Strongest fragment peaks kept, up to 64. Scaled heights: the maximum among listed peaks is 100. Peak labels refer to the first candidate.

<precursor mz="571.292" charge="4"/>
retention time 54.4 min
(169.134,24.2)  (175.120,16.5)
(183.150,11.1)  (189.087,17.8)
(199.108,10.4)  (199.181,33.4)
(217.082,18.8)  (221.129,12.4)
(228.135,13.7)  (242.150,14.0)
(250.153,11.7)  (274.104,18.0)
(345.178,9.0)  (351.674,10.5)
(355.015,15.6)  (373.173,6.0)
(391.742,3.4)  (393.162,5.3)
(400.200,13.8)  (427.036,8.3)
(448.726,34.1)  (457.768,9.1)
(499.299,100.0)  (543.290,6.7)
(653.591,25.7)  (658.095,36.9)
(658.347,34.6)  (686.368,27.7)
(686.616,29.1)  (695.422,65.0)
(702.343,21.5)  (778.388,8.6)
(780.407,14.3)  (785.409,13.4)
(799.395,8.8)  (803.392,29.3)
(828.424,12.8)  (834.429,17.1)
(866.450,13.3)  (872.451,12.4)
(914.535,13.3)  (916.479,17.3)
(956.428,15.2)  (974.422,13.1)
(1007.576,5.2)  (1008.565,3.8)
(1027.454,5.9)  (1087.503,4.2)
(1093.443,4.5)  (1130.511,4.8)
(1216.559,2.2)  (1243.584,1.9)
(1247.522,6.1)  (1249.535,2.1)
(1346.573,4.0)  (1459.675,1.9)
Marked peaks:
- 175.12: y1 +R
- 499.30: y5
- 250.15: y5 2+
- 695.42: y7 +PV
- 217.08: b2 +SE
- 274.10: b3 +G
- 373.17: b4 +V
- 1093.44: b11
- 1247.52: b13 +PG
- 1459.68: b15 +VL
- 189.09: a2
- 345.18: a4
- 228.14: internal LGG
Match: SEGVGTCSEKDPGVLQPVPLGGR
Match confidence: 90%
Modified residues: none
Elemental formula: C96H160N28O34S
Calculated monoisotopic mass: 2281.1372 Da
Share of listed intensity explained: 32%
Bond coverage: 9 of 22
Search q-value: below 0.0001

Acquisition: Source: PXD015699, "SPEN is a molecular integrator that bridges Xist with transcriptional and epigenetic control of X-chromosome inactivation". organism=Mus musculus. Sample details: material: nuclear extract; extract: GFP-trap immunoprecipitate. Enzyme used for proteolysis: trypsin. These are HCD spectra acquired on Q Exactive HF-X.